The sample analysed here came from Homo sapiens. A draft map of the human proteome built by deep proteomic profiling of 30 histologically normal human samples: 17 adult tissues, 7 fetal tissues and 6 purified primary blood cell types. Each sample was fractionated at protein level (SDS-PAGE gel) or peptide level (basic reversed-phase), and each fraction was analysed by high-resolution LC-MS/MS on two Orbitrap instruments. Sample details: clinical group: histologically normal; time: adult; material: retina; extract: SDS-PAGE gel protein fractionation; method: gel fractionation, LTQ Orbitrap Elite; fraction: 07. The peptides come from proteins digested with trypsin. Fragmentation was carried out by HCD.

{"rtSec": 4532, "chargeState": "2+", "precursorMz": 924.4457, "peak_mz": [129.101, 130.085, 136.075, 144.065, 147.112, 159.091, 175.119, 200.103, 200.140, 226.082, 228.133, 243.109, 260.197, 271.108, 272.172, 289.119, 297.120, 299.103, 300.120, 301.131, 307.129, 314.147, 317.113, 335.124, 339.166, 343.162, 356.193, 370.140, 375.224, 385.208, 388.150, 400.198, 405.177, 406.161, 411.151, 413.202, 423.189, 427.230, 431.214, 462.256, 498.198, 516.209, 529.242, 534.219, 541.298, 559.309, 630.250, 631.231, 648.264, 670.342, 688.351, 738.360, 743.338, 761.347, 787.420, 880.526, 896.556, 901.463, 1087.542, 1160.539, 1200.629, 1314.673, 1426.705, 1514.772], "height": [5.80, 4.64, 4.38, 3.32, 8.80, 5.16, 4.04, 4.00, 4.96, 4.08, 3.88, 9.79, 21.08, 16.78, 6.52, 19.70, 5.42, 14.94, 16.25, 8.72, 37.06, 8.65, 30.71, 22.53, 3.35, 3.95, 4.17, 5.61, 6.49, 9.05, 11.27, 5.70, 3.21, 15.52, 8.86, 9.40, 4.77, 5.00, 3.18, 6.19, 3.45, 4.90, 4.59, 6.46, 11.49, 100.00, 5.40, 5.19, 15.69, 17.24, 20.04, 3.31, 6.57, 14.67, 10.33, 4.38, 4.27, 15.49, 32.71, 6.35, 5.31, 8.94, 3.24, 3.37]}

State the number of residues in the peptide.
Number of residues: 15.

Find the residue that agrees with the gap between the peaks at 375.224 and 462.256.
The difference is 87.032, which corresponds to serine (S), residue mass 87.032.

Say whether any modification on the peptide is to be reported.
Yes, report acetylation on the N-terminus.

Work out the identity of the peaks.
147.112 → y1+
260.197 → y2+
375.224 → y3+
462.256 → y4+
559.309 → y5+
688.351 → y6+
787.420 → y7+
901.463 → y8+
1087.542 → y9+
1200.629 → y10+
1314.673 → y11+
335.124 → b2+
406.161 → b3+
534.219 → b4+
648.264 → b5+
761.347 → b6+
1160.539 → b9+
129.101 → y1-H2O+
130.085 → y1-NH3+
541.298 → y5-H2O+
670.342 → y6-H2O+
385.208 → y7-H2O++
317.113 → b2-H2O+
388.150 → b3-H2O+
516.209 → b4-H2O+
630.250 → b5-H2O+
631.231 → b5-NH3+
743.338 → b6-H2O+
144.065 → a1+
307.129 → a2+
200.103 → int(AQ)
200.140 → int(NI-CO)
228.133 → int(NI)
243.109 → int(QN)
300.120 → int(PSD)
301.131 → int(WN)
314.147 → int(AQN)
343.162 → int(NVE)
356.193 → int(QNI)
400.198 → int(WNV)
413.202 → int(VEPS)
427.230 → int(AQNI)
529.242 → int(WNVE)
136.075 → imm. Y
159.091 → imm. W

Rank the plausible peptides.
[+42.0106]-EYAQNIWNVEPSDLK 99%

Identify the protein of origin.
Glycogen phosphorylase, liver form (PYGL, P06737), residues 820 to 834.